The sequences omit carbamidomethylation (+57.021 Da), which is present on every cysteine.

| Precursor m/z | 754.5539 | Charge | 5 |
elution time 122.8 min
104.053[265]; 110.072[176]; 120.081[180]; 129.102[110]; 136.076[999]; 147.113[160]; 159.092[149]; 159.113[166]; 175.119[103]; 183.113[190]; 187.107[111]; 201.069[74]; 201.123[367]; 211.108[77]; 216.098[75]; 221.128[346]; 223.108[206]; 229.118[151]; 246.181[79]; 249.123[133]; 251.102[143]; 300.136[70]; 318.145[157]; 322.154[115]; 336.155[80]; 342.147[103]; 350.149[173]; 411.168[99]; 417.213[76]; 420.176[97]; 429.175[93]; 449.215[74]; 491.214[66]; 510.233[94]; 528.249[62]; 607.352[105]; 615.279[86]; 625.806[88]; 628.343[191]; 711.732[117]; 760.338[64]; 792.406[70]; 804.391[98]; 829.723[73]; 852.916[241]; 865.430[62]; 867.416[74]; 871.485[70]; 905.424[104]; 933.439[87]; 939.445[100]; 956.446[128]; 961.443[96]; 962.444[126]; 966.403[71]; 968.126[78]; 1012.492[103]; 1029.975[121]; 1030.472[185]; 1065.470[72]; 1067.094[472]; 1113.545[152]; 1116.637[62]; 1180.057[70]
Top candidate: EVMSVSYASTNLEWLHGCPPPYHTFEEPTYVK
Conf.: 0.99
Mods: only the fixed ones
Monoisotopic mass: 3767.7276 Da
Error: +1.5 ppm
Observed mass: 3767.733 Da
Stretches of unproven order: E1-V2, M3-A8, S9-T10, E13-L15, G17-C18, P20-Y22, E26-Y30
Fragment assignments:
mz,ion
104.053,imm. M
110.072,imm. H
120.081,imm. F
129.102,y1-H2O
136.076,imm. Y
147.113,y1
159.092,imm. W
159.113,SV-CO internal
187.107,SV internal
201.123,a2
211.108,b2-H2O
216.098,TN internal
221.128,TF-CO internal
223.108,SY-CO internal
229.118,b2
246.181,y2
249.123,TF internal
251.102,SY internal
342.147,b3-H2O
491.214,EPTY internal
528.249,b5-H2O
615.279,b6-H2O
625.806,y10 2+
804.391,y13 2+
829.723,y20 3+
852.916,y14 2+
865.430,y7
867.416,y21 3+
905.424,y22 3+
961.443,y16 2+
968.126,y24 3+
1012.492,y8
1029.975,y17 2+
1030.472,y17 2+ isotope
1113.545,y9

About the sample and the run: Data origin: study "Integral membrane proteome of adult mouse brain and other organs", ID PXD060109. Species of origin: Mus musculus. Experimental condition: genotype: wild type; material: spleen; extract: integral membrane fraction (carbonate-extracted); time: adult. The proteins underwent trypsin digestion.